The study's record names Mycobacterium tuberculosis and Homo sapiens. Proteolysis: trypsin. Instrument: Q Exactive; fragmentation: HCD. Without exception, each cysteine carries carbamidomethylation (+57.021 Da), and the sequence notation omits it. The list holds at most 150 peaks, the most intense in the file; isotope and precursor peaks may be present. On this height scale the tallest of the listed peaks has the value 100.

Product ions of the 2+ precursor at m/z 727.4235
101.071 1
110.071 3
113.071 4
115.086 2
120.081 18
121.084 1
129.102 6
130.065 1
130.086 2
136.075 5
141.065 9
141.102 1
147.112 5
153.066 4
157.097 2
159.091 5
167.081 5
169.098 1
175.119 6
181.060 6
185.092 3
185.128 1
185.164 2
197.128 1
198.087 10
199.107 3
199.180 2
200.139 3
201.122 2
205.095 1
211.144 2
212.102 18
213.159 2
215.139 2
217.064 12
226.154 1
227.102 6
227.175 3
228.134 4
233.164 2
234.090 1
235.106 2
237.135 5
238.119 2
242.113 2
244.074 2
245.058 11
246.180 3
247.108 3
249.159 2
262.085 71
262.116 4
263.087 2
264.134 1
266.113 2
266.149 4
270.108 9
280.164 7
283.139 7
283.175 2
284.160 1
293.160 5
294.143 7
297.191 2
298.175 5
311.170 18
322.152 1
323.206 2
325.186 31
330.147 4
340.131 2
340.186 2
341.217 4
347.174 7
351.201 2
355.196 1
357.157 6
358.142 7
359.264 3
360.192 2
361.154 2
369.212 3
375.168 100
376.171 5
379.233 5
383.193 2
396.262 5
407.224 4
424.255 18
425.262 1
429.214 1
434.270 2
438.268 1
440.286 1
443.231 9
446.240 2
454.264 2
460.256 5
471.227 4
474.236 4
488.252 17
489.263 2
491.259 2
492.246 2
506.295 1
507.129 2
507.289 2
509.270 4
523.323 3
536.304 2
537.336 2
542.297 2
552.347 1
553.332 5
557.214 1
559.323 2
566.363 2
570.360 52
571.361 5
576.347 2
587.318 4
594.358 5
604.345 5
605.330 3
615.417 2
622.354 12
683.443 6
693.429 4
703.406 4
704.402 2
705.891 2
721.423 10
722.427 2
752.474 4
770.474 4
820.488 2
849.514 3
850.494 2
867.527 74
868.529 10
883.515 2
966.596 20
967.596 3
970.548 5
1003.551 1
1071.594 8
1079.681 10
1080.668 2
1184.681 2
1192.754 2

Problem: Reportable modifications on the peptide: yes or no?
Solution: Yep: oxidation on M1.

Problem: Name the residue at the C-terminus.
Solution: That is lysine (K).

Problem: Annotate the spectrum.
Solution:
ion	m/z
y1-H2O	129.102
y1-NH3	130.086
y1	147.112
int. PS-CO	157.097
int. PS-H2O	167.081
int. PS	185.092
int. LV-CO	185.164
int. VP	197.128
b2-CH4SO	198.087
int. LL-CO	199.180
int. NL-CO	200.139
int. SL	201.122
int. LP	211.144
int. PN	212.102
int. LV	213.159
int. LL	227.175
int. NL	228.134
a2	234.090
b2-H2O	244.074
b2-NH3	245.058
y2	246.180
b2	262.085
b2 M+1	263.087
int. VPS-H2O	266.149
int. PSL-H2O	280.164
int. VPS	284.160
int. PSL	298.175
b3-CH4SO	311.170
int. LPN	325.186
int. NLL	341.217
a3	347.174
b3-H2O	357.157
b3-NH3	358.142
y3	359.264
b3	375.168
b3 M+1	376.171
b4-CH4SO	424.255
b4-CH4SO M+1	425.262
y8++	434.270
int. LPNL	438.268
int. NLLV	440.286
a4	460.256
b4-NH3	471.227
b4	488.252
int. PSLPN	509.270
b5-CH4SO	523.323
y5-NH3	553.332
a5	559.323
y5	570.360
y5 M+1	571.361
b5	587.318
int. PSLPNL	622.354
y6	683.443
y7	770.474
b8-CH4SO	820.488
y8-H2O	849.514
y8-NH3	850.494
y8	867.527
y8 M+1	868.529
y9	966.596
y9 M+1	967.596
y10	1079.681
y11	1192.754

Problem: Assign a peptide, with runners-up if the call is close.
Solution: M[Oxidation]NLLVPSLPNLVK (very strong, 99%)